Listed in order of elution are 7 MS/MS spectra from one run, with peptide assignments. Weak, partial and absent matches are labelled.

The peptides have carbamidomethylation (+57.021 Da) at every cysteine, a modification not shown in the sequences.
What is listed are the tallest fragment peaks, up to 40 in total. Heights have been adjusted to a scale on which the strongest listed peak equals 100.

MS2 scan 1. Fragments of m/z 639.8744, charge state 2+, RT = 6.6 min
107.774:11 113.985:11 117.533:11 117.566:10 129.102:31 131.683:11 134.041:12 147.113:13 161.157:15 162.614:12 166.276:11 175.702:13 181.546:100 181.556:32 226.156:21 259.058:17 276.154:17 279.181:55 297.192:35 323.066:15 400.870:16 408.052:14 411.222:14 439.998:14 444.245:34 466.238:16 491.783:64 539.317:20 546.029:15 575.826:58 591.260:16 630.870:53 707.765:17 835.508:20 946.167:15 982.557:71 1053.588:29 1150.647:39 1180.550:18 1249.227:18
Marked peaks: 129.102 = y1-H2O, 147.113 = y1, 226.156 = b2, 276.154 = y2, 279.181 = b3-H2O, 297.192 = b3, 444.245 = y4, 491.783 = y8²⁺, 539.317 = PEKK[Propionyl] internal, 575.826 = y10²⁺, 630.870 = p-H2O²⁺, 835.508 = b7, 982.557 = y8, 1053.588 = y9, 1150.647 = y10
Interpretation: KPAPEKK[Propionyl]PAEK
Probability correct: 0.55
Next best: KPAPEK[Propionyl]KPAEK 0.30
The site of the modification is ambiguous.
Measured neutral mass: 1277.734 Da

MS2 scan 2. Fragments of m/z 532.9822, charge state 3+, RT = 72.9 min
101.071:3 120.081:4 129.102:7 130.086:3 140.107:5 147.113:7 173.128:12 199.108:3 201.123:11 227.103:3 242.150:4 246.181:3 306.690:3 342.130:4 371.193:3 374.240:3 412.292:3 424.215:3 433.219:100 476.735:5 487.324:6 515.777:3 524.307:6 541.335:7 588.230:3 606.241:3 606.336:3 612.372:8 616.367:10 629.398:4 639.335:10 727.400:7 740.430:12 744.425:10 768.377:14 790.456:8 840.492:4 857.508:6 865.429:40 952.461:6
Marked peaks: 101.071 = Q immonium, 129.102 = y1-H2O, 130.086 = y1-NH3, 147.113 = y1, 246.181 = y2, 306.690 = b5²⁺, 371.193 = LQE internal, 374.240 = y3, 412.292 = b3, 487.324 = y4, 524.307 = b4-NH3, 541.335 = b4, 612.372 = b5, 616.367 = y5, 727.400 = y6-NH3, 740.430 = b6, 744.425 = y6, 857.508 = y7
Interpretation: K[Propionyl]KVEAQLQELQVK
Probability correct: 0.55
Next best: KK[Propionyl]VEAQLQELQVK 0.35
The site of the modification is ambiguous.
Measured neutral mass: 1595.925 Da

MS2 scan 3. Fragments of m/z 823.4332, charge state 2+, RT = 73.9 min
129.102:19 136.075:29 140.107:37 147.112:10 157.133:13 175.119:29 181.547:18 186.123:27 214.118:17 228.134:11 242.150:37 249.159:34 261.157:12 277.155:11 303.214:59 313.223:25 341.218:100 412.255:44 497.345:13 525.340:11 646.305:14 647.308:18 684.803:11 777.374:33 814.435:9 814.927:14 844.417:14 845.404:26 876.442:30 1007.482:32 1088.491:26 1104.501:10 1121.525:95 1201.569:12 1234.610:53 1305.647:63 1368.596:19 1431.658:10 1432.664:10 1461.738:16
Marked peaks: 157.133 = a1, 175.119 = y1, 228.134 = IN internal, 242.150 = b2, 303.214 = y2, 313.223 = a3, 341.218 = b3, 412.255 = b4, 497.345 = a5, 525.340 = b5, 777.374 = y6, 814.927 = p-NH3²⁺, 876.442 = y7, 1007.482 = y8, 1104.501 = y9-NH3, 1121.525 = y9, 1234.610 = y10, 1305.647 = y11, 1461.738 = y13
Interpretation: K[Propionyl]GVAINMVTEEDKR
Probability correct: 0.90
Precursor mass error: +0.8 ppm | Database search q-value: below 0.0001 | Measured neutral mass: 1644.852 Da | Order taken from the database: T9-D12

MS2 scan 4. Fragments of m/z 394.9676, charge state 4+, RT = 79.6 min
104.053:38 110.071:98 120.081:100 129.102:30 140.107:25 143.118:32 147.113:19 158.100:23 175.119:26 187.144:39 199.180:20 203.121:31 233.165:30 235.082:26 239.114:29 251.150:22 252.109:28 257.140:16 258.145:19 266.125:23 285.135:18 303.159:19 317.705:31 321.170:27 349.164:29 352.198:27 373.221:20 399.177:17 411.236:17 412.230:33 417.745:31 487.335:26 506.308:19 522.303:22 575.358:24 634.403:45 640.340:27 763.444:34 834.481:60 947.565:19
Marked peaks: 104.053 = M immonium, 110.071 = H immonium, 120.081 = F immonium, 129.102 = y1-H2O, 147.113 = y1, 203.121 = a2, 252.109 = NH internal, 257.140 = HF-CO internal, 285.135 = HF internal, 317.705 = y4²⁺, 373.221 = y5-H2O²⁺, 399.177 = NHF internal, 411.236 = y9³⁺, 417.745 = y6²⁺, 487.335 = y3, 634.403 = y4, 763.444 = y5, 834.481 = y6, 947.565 = y7
Interpretation: MVNHFIAEFK[Propionyl]RK at M+1
Probability correct: 0.90
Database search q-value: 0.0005 | Measured neutral mass: 1575.841 Da (M+1 peak) | Order taken from the database: M1-N3, H4-F5, K10-R11

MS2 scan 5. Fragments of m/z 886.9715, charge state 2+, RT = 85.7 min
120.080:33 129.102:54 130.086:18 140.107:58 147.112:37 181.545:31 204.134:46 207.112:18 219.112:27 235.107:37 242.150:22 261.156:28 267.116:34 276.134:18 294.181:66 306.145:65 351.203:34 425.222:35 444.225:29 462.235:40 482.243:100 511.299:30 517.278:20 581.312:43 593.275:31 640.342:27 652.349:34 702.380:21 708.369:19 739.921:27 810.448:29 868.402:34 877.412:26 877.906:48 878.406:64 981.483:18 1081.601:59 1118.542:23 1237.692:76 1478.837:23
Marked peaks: 129.102 = y1-H2O, 130.086 = y1-NH3, 147.112 = y1, 261.156 = y2, 267.116 = a2, 511.299 = y4, 593.275 = b5, 640.342 = y5, 739.921 = y13²⁺, 810.448 = y7, 1081.601 = y9, 1237.692 = y11, 1478.837 = y13
Interpretation: YMGK[Propionyl]GVSK[Propionyl]AVEHINK
Probability correct: 0.90
Precursor mass error: -0.4 ppm | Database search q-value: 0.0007 | Measured neutral mass: 1771.928 Da | Order taken from the database: Y1-M2, G3-K4, S7-K8, A9-V10, H12-I13

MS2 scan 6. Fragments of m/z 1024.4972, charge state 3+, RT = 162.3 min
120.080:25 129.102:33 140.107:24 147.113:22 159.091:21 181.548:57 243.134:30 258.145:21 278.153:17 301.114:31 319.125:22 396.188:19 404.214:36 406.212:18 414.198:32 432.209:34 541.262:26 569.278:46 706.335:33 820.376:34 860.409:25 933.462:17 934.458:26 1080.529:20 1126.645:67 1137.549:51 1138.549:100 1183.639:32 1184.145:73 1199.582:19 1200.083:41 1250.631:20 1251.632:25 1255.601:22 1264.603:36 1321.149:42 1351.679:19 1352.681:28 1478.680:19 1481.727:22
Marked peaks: none made
Interpretation: unidentified
Measured neutral mass: 3070.470 Da

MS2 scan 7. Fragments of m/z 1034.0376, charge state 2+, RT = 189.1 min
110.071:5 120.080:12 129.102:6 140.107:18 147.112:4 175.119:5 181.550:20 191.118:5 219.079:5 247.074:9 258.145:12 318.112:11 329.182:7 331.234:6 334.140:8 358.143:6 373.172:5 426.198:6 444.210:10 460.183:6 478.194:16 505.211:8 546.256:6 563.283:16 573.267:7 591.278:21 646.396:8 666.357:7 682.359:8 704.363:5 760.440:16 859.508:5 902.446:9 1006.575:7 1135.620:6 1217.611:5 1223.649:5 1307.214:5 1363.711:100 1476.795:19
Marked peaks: 120.080 = F immonium, 129.102 = y1-H2O, 147.112 = y1, 191.118 = a2, 258.145 = SGI internal, 331.234 = y2, 334.140 = b3, 358.143 = PME internal, 373.172 = DSGI internal, 460.183 = b5-H2O, 478.194 = b5, 505.211 = PMEF internal, 563.283 = a6, 573.267 = b6-H2O, 591.278 = b6, 646.396 = y4, 682.359 = y10²⁺, 704.363 = b7, 760.440 = y5, 859.508 = y6, 1006.575 = y7, 1135.620 = y8, 1363.711 = y10, 1476.795 = y11
Interpretation: AFDSGIIPMEFVNK[Propionyl]MK[Propionyl]K
Probability correct: 0.90
Precursor mass error: +1.3 ppm | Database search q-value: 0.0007 | Measured neutral mass: 2066.061 Da | Order taken from the database: A1-D3, S4-G5, P8-M9, K14-M15

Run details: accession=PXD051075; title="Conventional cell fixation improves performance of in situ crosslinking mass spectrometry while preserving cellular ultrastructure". Organisms in this study: Escherichia coli and Homo sapiens. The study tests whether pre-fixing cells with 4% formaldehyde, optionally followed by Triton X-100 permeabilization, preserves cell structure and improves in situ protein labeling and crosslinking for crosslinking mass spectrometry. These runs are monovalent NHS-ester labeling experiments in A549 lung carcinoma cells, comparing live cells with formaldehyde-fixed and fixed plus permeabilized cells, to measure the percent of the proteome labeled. Proteins were digested with trypsin. Tandem mass spectra were obtained on Orbitrap Eclipse by means of HCD fragmentation.